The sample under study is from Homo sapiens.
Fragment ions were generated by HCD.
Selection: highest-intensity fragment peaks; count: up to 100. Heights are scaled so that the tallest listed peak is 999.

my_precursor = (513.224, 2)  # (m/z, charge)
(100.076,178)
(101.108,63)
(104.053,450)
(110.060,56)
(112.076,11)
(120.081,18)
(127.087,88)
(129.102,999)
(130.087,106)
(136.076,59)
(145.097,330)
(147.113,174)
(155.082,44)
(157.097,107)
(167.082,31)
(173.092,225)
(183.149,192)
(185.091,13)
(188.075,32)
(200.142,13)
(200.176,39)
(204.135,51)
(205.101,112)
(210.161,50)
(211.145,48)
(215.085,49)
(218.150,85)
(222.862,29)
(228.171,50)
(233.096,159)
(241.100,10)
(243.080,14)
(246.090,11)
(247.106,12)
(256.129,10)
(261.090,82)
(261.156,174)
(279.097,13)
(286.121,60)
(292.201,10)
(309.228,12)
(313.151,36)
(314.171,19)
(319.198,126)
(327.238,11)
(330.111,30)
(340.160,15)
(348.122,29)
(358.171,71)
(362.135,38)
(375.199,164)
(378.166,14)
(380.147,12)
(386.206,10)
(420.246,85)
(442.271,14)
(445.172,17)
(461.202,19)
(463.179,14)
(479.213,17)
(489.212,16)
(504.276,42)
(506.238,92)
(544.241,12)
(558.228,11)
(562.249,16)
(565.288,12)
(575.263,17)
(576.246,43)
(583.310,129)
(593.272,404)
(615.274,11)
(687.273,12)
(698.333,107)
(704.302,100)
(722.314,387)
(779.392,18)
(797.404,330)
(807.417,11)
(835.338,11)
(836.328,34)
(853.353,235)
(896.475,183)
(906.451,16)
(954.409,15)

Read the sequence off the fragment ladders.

The precursor m/z of 513.224 at charge 2+ translates to a neutral mass of 1024.433 Da.

y series from the C-terminal end, starting value H2O + H+ (19.018):
y1 147.113: +128.095 = K
y2 204.135: +57.022 = G
y3 261.156: +57.021 = G
y4 375.199: +114.043 = N
y5 506.238: +131.039 = M
y6 593.272: +87.034 = S
y7 722.314: +129.042 = E
y8 853.353: +131.039 = M
y9 954.409: +101.056 = T
Spacing between the final y ion and MH+: 71.03 = A

Peptide match ATMESMNGGK; calc. mass 1024.432 Da.

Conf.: confident, 99%
Labelled peaks:
101.108,imm. K
104.053,imm. M
129.102,y1-H2O
130.087,y1-NH3
145.097,a2
147.113,y1
155.082,b2-H2O
173.092,b2
204.135,y2
205.101,int(TM-CO)
215.085,int(TM-H2O)
233.096,int(TM)
243.080,int(ME-H2O)
246.090,int(MN)
261.090,int(ME)
261.156,y3
286.121,b3-H2O
330.111,int(MES-H2O)
348.122,int(MES)
358.171,y4-NH3
362.135,int(TME)
375.199,y4
489.212,y5-NH3
506.238,y5
575.263,y6-H2O
576.246,y6-NH3
593.272,y6
704.302,y7-H2O
722.314,y7
835.338,y8-H2O
836.328,y8-NH3
853.353,y8
954.409,y9